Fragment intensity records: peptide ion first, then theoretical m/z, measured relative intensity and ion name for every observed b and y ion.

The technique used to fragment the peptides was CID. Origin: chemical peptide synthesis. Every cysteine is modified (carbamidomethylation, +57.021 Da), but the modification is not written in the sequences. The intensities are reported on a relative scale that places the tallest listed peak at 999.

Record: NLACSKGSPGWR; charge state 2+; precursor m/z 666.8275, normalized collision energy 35
228.134	111	b2
299.171	101	b3
330.167	1	y6(2+)
337.668	1	b6(2+)
361.198	9	y2
366.179	3	b7(2+)
394.214	11	y7(2+)
418.220	15	y3
437.730	21	y8(2+)
458.221	2	b9(2+)
459.202	38	b4
515.273	295	y4
517.745	205	y9(2+)
546.234	38	b5
553.264	518	y10(2+)
579.772	4	b11(2+)
602.305	127	y5
609.806	121	y11(2+)
659.326	999	y6
674.329	11	b6
731.350	41	b7
787.421	139	y7
818.383	114	b8
874.453	239	y8
915.435	5	b9
972.457	7	b10
1034.484	237	y9
1105.521	155	y10
1158.536	30	b11
1218.605	1	y11

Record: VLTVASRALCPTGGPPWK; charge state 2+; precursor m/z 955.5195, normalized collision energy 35
314.207	29	b3
333.192	22	y2
413.276	22	b4
430.245	70	y3
456.287	26	b9(2+)
484.313	26	b5
500.239	16	y9(2+)
527.298	357	y4
536.303	27	b10(2+)
571.345	15	b6
584.319	118	y5
592.300	15	y11(2+)
635.353	16	b12(2+)
641.341	212	y6
670.351	47	y12(2+)
692.374	35	b14(2+)
713.867	57	y13(2+)
727.446	163	b7
740.901	39	b15(2+)
742.388	77	y7
749.385	63	y14(2+)
789.427	36	b16(2+)
798.483	202	b8
798.919	202	y15(2+)
839.441	999	y8
849.443	338	y16(2+)
882.467	85	b17(2+)
905.985	136	y17(2+)
911.567	706	b9
999.472	383	y9
1071.598	983	b10
1112.556	111	y10
1168.651	48	b11
1183.593	152	y11
1269.698	182	b12
1326.720	214	b13
1339.694	224	y12
1383.741	786	b14
1426.726	96	y13
1480.794	92	b15
1497.763	103	y14
1577.847	12	b16
1596.832	38	y15
1697.879	14	y16
1763.926	51	b17

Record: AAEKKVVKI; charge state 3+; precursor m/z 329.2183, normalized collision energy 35
132.102	50	y1
143.081	331	b2
229.670	183	y4(2+)
260.197	56	y2
264.661	39	b5(2+)
272.124	133	b3
293.718	66	y5(2+)
314.195	294	b6(2+)
357.765	999	y6(2+)
359.265	187	y3
363.729	6	b7(2+)
400.219	28	b4
422.287	880	y7(2+)
427.777	729	b8(2+)
457.805	848	y8(2+)
458.334	606	y4
528.314	89	b5
586.429	49	y5
627.382	7	b6
714.524	2	y6
726.451	8	b7

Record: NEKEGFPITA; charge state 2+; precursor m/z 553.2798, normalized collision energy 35
191.103	155	y2
244.093	66	b2
304.187	10	y3
353.164	3	b6(2+)
372.188	19	b3
401.239	634	y4
401.690	634	b7(2+)
431.737	8	y8(2+)
458.232	83	b8(2+)
496.258	17	y9(2+)
501.230	35	b4
508.756	999	b9(2+)
548.308	3	y5
558.252	7	b5
605.329	22	y6
705.320	555	b6
734.372	36	y7
802.373	17	b7
862.467	146	y8
915.457	404	b8
991.509	1	y9
1016.505	6	b9

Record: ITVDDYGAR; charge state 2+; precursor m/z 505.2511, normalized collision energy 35
175.119	8	y1
215.139	252	b2
246.156	11	y2
303.178	57	y3
314.207	5	b3
348.651	2	y6(2+)
398.185	92	y7(2+)
429.234	45	b4
448.709	47	y8(2+)
466.241	100	y4
544.261	51	b5
581.268	94	y5
696.295	369	y6
707.325	15	b6
764.346	4	b7
795.363	999	y7
835.383	8	b8
896.411	155	y8